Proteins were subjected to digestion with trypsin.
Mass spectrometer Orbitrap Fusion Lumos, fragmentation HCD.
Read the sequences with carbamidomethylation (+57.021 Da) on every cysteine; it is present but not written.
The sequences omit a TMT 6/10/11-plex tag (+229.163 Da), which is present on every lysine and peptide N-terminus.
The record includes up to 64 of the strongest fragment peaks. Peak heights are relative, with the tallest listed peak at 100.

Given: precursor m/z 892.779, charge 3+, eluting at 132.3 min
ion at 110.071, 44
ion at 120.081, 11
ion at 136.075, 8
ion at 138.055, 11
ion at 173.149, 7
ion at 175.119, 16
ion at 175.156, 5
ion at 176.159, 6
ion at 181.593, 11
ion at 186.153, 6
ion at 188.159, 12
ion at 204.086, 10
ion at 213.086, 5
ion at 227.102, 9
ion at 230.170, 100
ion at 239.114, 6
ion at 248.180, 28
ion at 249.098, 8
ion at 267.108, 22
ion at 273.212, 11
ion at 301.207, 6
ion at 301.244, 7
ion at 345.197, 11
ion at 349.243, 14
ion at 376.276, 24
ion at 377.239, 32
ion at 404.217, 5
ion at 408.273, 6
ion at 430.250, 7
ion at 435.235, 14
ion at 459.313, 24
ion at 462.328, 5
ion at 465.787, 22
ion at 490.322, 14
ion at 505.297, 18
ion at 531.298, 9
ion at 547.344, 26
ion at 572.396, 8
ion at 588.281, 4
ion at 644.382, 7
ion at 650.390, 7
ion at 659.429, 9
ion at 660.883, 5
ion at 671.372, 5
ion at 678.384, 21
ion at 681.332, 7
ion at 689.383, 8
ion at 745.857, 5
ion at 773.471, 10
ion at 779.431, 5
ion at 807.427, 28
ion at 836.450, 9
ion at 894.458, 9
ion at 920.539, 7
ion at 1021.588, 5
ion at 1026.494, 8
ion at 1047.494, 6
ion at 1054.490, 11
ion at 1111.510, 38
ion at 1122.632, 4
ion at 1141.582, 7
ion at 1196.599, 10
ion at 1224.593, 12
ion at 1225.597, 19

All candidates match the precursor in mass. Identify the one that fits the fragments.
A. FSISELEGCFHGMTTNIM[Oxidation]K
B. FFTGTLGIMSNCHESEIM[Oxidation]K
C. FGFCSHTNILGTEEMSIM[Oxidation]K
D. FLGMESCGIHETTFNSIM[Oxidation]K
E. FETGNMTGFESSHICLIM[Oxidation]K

Best fit: D
Matched b and y fragment ions: 2 for A, 3 for B, 2 for C, 12 for D and 2 for E.

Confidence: firm
Fragment ions: immonium H 110.071, immonium F 120.081, intact tag 230.170, a(1) 349.243, y(1) 376.276, b(1) 377.239, y(2)-CH4SO 459.313, a(2) 462.328, b(2) 490.322, y(2)-H2O 505.297, b(3) 547.344, y(3)-CH4SO 572.396, a(4) 650.390, y(4)-CH4SO 659.429, b(4) 678.384, b(10)++ 681.332, b(11)++ 745.857, y(5)-CH4SO 773.471, a(5) 779.431, b(5) 807.427, b(6) 894.458, y(6)-CH4SO 920.539, y(7)-CH4SO 1021.588, a(7) 1026.494, b(7) 1054.490, b(8) 1111.510, y(8)-CH4SO 1122.632, a(9) 1196.599, b(9) 1224.593